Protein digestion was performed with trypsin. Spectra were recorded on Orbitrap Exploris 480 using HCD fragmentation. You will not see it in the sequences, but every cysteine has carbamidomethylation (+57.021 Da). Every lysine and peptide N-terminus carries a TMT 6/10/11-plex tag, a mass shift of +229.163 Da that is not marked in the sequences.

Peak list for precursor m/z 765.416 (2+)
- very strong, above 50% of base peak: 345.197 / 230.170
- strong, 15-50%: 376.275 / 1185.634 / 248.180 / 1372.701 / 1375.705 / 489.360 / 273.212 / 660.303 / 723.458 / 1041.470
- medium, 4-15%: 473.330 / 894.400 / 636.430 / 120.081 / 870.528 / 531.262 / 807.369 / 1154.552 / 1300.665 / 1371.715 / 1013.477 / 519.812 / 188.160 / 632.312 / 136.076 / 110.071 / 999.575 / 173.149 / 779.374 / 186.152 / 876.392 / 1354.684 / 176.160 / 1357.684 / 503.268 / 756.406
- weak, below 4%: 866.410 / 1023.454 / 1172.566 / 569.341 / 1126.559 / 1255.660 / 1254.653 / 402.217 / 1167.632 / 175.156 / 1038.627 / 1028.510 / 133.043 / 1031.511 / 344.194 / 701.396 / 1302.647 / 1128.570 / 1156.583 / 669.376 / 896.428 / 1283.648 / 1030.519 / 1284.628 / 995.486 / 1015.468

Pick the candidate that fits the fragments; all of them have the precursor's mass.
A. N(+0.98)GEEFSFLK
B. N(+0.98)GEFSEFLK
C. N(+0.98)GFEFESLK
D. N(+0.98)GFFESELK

The peptide is N(+0.98)GEEFSFLK (A). Match counts for b and y ions: 15 for A, 11 for B, 7 for C and 7 for D.

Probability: 99%
Fragment matches:
F immonium: 120.081
tag ion: 230.170
b1: 345.197
y1: 376.275
b2: 402.217
y2: 489.360
a3: 503.268
b3: 531.262
a4: 632.312
y3: 636.430
b4: 660.303
y4: 723.458
prec-H2O²⁺: 756.406
a5: 779.374
b5: 807.369
a6: 866.410
y5: 870.528
b6-H2O: 876.392
b6: 894.400
y6: 999.575
a7: 1013.477
b7-H2O: 1023.454
b7: 1041.470
a8: 1126.559
b8: 1154.552
y8-H2O: 1167.632
y8: 1185.634